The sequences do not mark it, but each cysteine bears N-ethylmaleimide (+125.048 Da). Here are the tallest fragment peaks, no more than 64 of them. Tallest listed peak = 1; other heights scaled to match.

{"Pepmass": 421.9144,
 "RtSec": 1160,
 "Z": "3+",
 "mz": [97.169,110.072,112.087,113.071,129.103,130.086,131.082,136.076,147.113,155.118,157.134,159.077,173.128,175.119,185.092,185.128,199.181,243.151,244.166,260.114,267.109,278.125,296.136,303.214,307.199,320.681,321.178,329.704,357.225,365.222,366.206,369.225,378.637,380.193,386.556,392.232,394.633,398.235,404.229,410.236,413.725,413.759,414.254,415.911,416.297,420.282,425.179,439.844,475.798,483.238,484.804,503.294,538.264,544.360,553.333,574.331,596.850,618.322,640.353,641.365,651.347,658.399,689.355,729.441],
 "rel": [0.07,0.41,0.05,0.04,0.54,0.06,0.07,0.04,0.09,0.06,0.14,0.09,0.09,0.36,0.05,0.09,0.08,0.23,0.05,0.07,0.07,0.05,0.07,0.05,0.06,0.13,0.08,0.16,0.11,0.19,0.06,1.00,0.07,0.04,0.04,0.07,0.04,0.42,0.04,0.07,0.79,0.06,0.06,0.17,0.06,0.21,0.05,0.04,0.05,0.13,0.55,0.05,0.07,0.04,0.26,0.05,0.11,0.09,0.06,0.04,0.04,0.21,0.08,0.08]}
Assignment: ASHELIKPGRR
Confidence: 99%
Lower-ranked matches: none close
Modifications: none
Intensity explained: 49%
Cleavages seen: 8 of 10
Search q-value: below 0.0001
Protein match: Glutamate synthase [NADH] (Glts, M9NFH8)
Protein positions: 240-250
Organism: Drosophila melanogaster
Fragment ions: 369.23 is y9^3, 484.80 is y8^2, 398.24 is y10^3, 110.07 is imm H, 175.12 is y1, 553.33 is y9^2, 243.15 is y4^2, 420.28 is y7^2, 415.91 is parent-H2O^3, 596.85 is y10^2, 159.08 is b2, 296.14 is b3, 538.26 is b5, 131.08 is a2, 307.20 is y5^2, 278.13 is b3-H2O, 425.18 is b4, 475.80 is y8-H2O^2, 112.09 is imm R-NH3, 380.19 is HEL internal, 651.35 is b6

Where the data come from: Organism(s): Drosophila melanogaster. Conditions of this sample: strain: S2R+; material: cells; genotype: control knockdown (lacZ dsRNA). The digesting enzyme was trypsin. Note that the data were acquired on Q Exactive Plus with HCD fragmentation.